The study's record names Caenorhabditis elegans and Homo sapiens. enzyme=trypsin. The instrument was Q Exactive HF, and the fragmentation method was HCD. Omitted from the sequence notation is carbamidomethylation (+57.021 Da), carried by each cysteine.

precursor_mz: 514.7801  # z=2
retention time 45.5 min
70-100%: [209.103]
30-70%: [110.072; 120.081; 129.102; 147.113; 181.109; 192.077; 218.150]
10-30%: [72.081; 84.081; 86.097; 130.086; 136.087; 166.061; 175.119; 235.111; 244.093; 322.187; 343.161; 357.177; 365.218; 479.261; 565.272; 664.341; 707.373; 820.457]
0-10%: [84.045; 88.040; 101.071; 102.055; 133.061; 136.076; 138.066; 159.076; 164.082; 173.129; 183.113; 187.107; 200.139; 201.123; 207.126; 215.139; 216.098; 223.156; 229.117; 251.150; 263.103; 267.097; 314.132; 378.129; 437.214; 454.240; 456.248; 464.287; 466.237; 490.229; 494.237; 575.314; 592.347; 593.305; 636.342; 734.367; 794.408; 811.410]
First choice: AHIDQVFAK [99%]
Mass error: +0.6 ppm
Explained intensity: 79%
Backbone bonds with an ion: 8 of 8
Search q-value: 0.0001
Annotated peaks: {"72.081": "imm V", "84.045": "imm Q-NH3", "84.081": "imm K-NH3", "86.097": "imm L/I", "88.040": "imm D", "101.071": "imm Q", "110.072": "imm H", "120.081": "imm F", "129.102": "y(1)-H2O", "130.086": "y(1)-NH3", "147.113": "y(1)", "181.109": "a(2)", "200.139": "y(2)-H2O", "201.123": "y(2)-NH3", "209.103": "b(2)", "216.098": "int DQ-CO", "218.150": "y(2)", "223.156": "int HI-CO", "229.117": "int ID", "244.093": "int DQ", "251.150": "int HI", "322.187": "b(3)", "343.161": "int DQV", "357.177": "int IDQ", "365.218": "y(3)", "437.214": "b(4)", "456.248": "int IDQV", "464.287": "y(4)", "479.261": "y(8)²⁺", "490.229": "int DQVF", "494.237": "int HIDQ", "565.272": "b(5)", "575.314": "y(5)-NH3", "592.347": "y(5)", "636.342": "a(6)", "664.341": "b(6)", "707.373": "y(6)", "811.410": "b(7)", "820.457": "y(7)"}